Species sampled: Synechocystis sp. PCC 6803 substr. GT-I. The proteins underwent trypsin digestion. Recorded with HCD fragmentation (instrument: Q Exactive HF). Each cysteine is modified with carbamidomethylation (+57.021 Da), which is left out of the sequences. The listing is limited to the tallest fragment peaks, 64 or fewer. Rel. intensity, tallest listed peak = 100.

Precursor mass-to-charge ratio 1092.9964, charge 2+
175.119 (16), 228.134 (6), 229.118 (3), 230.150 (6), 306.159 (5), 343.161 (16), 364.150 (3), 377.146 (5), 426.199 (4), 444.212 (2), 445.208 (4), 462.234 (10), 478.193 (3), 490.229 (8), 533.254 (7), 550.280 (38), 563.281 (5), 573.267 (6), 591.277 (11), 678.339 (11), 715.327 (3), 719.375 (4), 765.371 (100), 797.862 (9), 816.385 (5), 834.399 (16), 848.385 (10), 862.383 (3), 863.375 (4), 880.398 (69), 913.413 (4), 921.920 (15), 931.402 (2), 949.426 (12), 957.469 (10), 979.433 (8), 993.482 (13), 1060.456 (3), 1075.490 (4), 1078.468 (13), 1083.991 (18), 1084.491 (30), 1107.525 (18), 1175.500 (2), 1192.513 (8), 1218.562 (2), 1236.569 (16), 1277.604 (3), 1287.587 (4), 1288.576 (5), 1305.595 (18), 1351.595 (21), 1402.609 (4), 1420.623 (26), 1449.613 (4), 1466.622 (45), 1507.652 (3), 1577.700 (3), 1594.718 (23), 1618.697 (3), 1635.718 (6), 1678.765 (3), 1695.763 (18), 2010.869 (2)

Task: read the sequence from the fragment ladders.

In neutral form, the 2+ precursor at m/z 1092.9964 has a mass of 2183.978 Da.

y fragments, read from the C-terminus, starting with one water and one proton (19.018):
y1 175.119: +156.101 = R
y2 306.159: +131.040 = M
y4 550.280: +244.121 = a gap that could be F + P, or L/I + M
y5 678.339: +128.059 = Q
y6 765.371: +87.032 = S
y7 880.398: +115.027 = tentatively D
y8 993.482: +113.084 = L/I
y9 1107.525: +114.043 = N
y10 1236.569: +129.044 = E
y11 1351.595: +115.026 = D
y12 1466.622: +115.027 = D
y13 1594.718: +128.096 = K
y14 1695.763: +101.045 = T
The whole peptide (MH+) lies 489.22 above the last y ion, matching a gap of unknown composition

In the b series, reading runs from the N-terminus and begins at a proton (1.007):
b(n) 228.134: +227.127 = a gap that could be A + R, or L/I + N, or Q + V
b(n) 343.161: +115.027 = D
b(n) 490.229: +147.068 = F
b(n) 591.277: +101.048 = T
b(n) 719.375: +128.098 = K
b(n) 834.399: +115.024 = D
b(n) 949.426: +115.027 = D
b(n) 1078.468: +129.042 = E
b(n) 1192.513: +114.045 = N
b(n) 1305.595: +113.082 = L/I
b(n) 1420.623: +115.028 = tentatively D
b(n) 1507.652: +87.029 = S
b(n) 1635.718: +128.066 = Q
b(n) 2010.869: +375.151 = a gap of unknown composition
MH+ minus water minus the last b ion: 156.11 = R

So far the sequence reads <227.127>DFTKDDENL<115.028>SQ<244.121>MR, with masses in place of the unread parts. Leu and Ile weigh the same, so both are written L.

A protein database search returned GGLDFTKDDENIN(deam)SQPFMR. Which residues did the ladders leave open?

Gap 227.127 -> GGL (227.127)
Gap 115.028 -> N(deam) (115.027)
Gap 244.121 -> PF (244.121)
The whole peptide comes to 2183.979 Da, against 2183.978 measured.

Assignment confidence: 0.99
Annotation:
175.119,y1
228.134,b3
229.118,LD internal
230.150,TK internal
306.159,y2
343.161,b4
364.150,DFT internal
444.212,IN(deam)SQ internal
462.234,a5
490.229,b5
533.254,y4-NH3
550.280,y4
563.281,a6
573.267,b6-H2O
591.277,b6
678.339,y5
719.375,b7
765.371,y6
797.862,y13++
816.385,b8-H2O
834.399,b8
848.385,y14++
862.383,y7-H2O
863.375,y7-NH3
880.398,y7
913.413,y15-NH3++
921.920,y15++
949.426,b9
979.433,y16++
993.482,y8
1060.456,b10-H2O
1078.468,b10
1083.991,precursor-H2O++
1084.491,precursor-NH3++
1107.525,y9
1192.513,b11
1218.562,y10-H2O
1236.569,y10
1277.604,a12
1287.587,b12-H2O
1288.576,b12-NH3
1305.595,b12
1351.595,y11
1402.609,b13-H2O
1420.623,b13
1466.622,y12
1507.652,b14
1577.700,y13-NH3
1594.718,y13
1618.697,b15-NH3
1635.718,b15
1695.763,y14
2010.869,b18